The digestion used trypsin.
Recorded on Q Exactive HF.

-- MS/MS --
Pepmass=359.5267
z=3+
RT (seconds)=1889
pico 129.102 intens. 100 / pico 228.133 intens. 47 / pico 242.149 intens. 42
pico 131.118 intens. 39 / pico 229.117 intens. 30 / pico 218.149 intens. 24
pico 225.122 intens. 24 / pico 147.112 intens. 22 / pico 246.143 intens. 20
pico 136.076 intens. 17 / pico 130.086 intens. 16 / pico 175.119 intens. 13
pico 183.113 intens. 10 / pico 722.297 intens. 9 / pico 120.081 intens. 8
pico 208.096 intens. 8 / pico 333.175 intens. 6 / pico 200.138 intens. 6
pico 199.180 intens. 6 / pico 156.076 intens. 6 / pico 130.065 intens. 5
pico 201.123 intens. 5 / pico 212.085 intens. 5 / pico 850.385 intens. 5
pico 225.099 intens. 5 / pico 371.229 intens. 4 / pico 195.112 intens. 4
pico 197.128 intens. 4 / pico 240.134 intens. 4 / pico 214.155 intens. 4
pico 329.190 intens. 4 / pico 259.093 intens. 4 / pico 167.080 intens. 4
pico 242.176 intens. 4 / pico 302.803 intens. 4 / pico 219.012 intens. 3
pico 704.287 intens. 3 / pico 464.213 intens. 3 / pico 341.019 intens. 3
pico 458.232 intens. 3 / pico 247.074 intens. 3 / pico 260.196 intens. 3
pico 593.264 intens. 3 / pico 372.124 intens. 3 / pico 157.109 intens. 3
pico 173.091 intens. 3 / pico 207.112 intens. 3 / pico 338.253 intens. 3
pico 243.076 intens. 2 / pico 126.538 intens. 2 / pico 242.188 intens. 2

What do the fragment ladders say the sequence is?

Precursor m/z 359.5267 at 3+ works out to 1075.558 Da neutral mass.

The y ladder begins at 19.018 (water plus a proton) and is read from the C-terminus:
y1 147.112: +128.094 = K
y2 218.149: +71.037 = A
y3 333.175: +115.026 = D
y4 464.213: +131.038 = M
y5 593.264: +129.051 = E
y6 722.297: +129.033 = E
y7 850.385: +128.088 = K
Final y -> MH+: 226.18 = maybe L/I + L/I

Putting the steps together: (226.18 Da)KEEMDAK. This is not a full sequence.

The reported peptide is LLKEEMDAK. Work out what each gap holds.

- LL: calculated 226.168, observed 226.18
The whole peptide comes to 1075.558 Da, against 1075.558 measured.

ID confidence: 0.99
Peak identities: 129.102 [y1-H2O], 130.086 [y1-NH3], 147.112 [y1], 199.180 [a2], 200.138 [y2-H2O], 201.123 [y2-NH3], 218.149 [y2], 333.175 [y3], 464.213 [y4], 593.264 [y5], 704.287 [y6-H2O], 722.297 [y6], 850.385 [y7]